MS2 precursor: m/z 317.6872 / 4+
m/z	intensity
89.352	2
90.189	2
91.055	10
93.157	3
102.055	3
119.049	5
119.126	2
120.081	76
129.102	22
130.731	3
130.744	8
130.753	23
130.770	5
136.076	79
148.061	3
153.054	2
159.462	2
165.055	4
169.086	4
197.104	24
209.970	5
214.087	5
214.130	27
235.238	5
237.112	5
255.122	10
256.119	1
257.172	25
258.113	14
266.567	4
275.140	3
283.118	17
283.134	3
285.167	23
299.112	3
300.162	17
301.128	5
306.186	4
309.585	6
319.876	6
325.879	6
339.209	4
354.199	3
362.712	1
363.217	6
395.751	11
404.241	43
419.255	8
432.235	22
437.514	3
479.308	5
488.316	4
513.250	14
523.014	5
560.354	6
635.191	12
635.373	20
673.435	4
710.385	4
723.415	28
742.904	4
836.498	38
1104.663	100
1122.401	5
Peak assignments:
imm. E 102.055
imm. F 120.081
imm. Y 136.076
b2-NH3 197.104
b2 214.130
a3 257.172
b3 285.167
b8 3+ 319.876
y9 3+ 404.241
b4 432.235
b8 2+ 479.308
y5 723.415
y6 836.498
Call: GRAFLKRKEY, probability 99%
Modifications: none; Elemental formula: C58H94N18O14; Error: +0.0 ppm; Matched intensity: 48%; Bond coverage: 6 of 9; Protein: NEDD8 ultimate buster 1 (NUB1, Q9Y5A7); Measured neutral mass: 1266.720 Da; Order not shown by the fragments: K6-K8, E9-Y10

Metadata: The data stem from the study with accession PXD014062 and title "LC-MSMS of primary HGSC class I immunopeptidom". Organism(s): Homo sapiens. Survey of the MHC class I immunopeptidome of primary high-grade serous ovarian cancer tumors to find tumor-specific antigens, including those from non-exonic and aberrantly expressed sequences. Each tumor was analysed separately, with some tumors injected twice; there are no treatment or control groups. Experimental condition: material: ovarian tumor tissue; clinical group: high-grade serous ovarian carcinoma; extract: MHC class I immunoprecipitated peptides (W6/32). Keep in mind that nobody digested this sample with a protease before measuring it. These spectra were measured on Q Exactive HF.